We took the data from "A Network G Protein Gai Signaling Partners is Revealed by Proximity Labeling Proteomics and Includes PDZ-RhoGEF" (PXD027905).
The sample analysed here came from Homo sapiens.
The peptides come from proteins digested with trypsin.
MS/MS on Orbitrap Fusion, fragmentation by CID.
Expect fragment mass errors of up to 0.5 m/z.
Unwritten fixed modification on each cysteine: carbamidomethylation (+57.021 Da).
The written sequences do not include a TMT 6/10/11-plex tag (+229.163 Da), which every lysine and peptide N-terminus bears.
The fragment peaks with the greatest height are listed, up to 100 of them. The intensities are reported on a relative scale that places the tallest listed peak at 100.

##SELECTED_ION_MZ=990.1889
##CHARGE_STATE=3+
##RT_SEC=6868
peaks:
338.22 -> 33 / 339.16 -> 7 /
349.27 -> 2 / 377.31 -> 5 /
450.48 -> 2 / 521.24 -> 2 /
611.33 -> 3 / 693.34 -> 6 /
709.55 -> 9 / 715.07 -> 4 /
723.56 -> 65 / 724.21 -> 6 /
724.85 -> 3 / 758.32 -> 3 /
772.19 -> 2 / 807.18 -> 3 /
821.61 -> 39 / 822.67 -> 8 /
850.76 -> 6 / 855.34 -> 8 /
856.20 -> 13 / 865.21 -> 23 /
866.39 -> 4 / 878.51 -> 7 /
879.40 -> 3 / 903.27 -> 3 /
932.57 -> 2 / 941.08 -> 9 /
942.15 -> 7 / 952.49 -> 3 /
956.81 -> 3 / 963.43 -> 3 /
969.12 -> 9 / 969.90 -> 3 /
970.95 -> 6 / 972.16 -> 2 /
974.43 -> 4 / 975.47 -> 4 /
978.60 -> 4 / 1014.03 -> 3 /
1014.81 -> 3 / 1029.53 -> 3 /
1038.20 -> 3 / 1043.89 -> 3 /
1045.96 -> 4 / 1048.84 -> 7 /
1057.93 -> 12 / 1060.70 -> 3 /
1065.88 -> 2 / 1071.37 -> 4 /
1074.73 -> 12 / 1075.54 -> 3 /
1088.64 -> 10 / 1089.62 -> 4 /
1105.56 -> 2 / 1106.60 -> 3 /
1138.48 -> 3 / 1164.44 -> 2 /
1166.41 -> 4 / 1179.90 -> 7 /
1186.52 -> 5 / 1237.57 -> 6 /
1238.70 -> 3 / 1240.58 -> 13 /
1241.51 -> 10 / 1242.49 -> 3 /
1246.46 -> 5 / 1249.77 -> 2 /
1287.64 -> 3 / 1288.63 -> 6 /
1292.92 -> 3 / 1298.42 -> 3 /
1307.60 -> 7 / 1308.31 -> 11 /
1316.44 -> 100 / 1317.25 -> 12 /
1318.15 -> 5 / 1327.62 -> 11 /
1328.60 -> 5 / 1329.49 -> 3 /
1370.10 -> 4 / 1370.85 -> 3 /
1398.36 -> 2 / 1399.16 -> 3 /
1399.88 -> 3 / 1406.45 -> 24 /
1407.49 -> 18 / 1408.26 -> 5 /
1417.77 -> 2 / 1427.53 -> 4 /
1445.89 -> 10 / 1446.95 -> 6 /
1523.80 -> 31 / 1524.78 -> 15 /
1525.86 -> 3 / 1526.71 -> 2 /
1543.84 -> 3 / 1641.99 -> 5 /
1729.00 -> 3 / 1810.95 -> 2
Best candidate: FTSQQGPIKPVSPNSSPFGTDYR
Est. probability: 99%
Elemental formula: C128[13C]8H208N32[15N]2O40
Mass error: -1.6 ppm
Matched intensity: 60%
Cleavages seen: 14 of 22
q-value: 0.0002
Source protein: CTTNBP2 N-terminal-like protein (CTTNBP2NL, Q9P2B4)
Protein positions: 512-534
Species: Homo sapiens
Order not fixed by the main ion series: T2-Q4, P10-V11, P13-N14, G19-D21, Y22-R23
Annotated peaks: y2 +YR 338.22; y5 +GTD 611.33; y6 +F 758.32; y7 +P 855.34; y9 +SS 1029.53; y11 +PN 1240.58; y12 +S 1327.62; y14 +PV 1523.80; y15^2+ +K 941.08; y18^2+ +GPI 1074.73; b1 +F 377.31; b4 +TSQ 693.34; b6 +QG 878.51; b7 +P 975.47; b8 +I 1088.64; b9 +K 1445.89; b9^2+ 723.56; b11 +PV 1641.99; b11^2+ 821.61; b12 +S 1729.00; b12^2+ 865.21; b16^2+ 1057.93; b21^2+ 1316.44; b12-H2O^2+ 856.20; a1 349.27; b6 isotope 879.40; b8 isotope 1089.62; y11 isotope 1241.51; y12 isotope 1328.60; b9 isotope 1446.95; y14 isotope 1524.78